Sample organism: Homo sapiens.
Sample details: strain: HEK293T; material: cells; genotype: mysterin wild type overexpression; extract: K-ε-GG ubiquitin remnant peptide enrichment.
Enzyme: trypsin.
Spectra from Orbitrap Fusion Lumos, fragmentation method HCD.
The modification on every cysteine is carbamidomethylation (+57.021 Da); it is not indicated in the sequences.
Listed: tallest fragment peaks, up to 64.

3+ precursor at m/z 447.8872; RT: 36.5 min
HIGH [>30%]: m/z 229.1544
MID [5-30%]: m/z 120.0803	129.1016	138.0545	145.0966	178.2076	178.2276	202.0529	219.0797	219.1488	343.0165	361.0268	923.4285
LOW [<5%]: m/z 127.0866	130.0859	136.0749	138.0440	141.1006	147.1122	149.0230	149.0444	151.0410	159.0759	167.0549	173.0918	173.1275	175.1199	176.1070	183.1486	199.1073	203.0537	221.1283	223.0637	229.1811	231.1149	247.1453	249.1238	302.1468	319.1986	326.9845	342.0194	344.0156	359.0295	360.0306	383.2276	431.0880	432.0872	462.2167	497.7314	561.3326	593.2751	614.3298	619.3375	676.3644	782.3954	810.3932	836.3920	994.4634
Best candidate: VFTASCDK[GG]TAK
Confidence: secure, 99%
Molecular formula: C56H92N16O20S; Calculated mass: 1340.6395 Da; From protein: mRNA export factor RAE1 (RAE1, P78406); Residues: 101-111; Protein's organism: Homo sapiens; Measured neutral mass: 1340.640 Da
Identified fragments:
* 120.0803 = immonium F
* 923.4285 = y7
* 219.1488 = a2
* 129.1016 = y1-H2O
* 994.4634 = y8
* 676.3644 = y5
* 319.1986 = y3
* 147.1122 = y1
* 561.3326 = y4
* 836.3920 = y6
* 462.2167 = y7 2+
* 247.1453 = b2
* 497.7314 = y8 2+
* 130.0859 = y1-NH3